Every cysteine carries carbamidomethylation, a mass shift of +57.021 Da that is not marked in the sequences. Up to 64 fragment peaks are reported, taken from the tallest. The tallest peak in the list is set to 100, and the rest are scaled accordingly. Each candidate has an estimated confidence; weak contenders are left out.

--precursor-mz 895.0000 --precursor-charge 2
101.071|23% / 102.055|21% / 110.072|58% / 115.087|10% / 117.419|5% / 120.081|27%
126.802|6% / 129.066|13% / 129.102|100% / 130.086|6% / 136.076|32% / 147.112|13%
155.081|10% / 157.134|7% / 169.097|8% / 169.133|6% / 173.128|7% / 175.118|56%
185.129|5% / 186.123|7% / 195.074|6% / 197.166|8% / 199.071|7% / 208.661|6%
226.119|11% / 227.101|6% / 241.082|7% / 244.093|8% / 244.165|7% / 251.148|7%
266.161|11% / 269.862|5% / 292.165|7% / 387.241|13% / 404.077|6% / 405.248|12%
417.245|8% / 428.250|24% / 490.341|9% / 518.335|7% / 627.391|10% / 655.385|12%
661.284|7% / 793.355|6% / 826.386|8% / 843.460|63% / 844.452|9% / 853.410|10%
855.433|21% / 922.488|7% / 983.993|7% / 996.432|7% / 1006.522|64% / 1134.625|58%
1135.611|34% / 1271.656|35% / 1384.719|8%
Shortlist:
- KYIIHKYPSLELER (99%)
Modifications: none
Chemical formula: C84H133N21O22
Calculated mass: 1787.9934 Da
Mass error: -4.4 ppm
Bond coverage: 8 of 13
Protein match: Heterochromatin protein 1-binding protein 3 (HP1BP3, Q5SSJ5)
Organism: Homo sapiens
Residues whose order the peaks leave open: K1-Y2, P8-E11, L12-E13
Fragment assignments: 1006.522 is y8; 843.460 is y7; 1134.625 is y9; 110.072 is immonium H; 175.118 is y1; 1271.656 is y10; 136.076 is immonium Y; 102.055 is immonium E; 387.241 is b3-18; 405.248 is b3; 655.385 is b5; 266.161 is HK internal; 490.341 is a4; 417.245 is y3; 518.335 is b4; 292.165 is b2; 251.148 is IH internal

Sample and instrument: Species: Homo sapiens. Sample conditions: strain: HUVEC (primary human umbilical vein endothelial cells); material: endothelial cells; treatment: interleukin 1-beta; extract: nuclear protein fraction; method: label-free DDA, Q Exactive. Peptides were produced with trypsin as the protease. The data were collected using HCD fragmentation.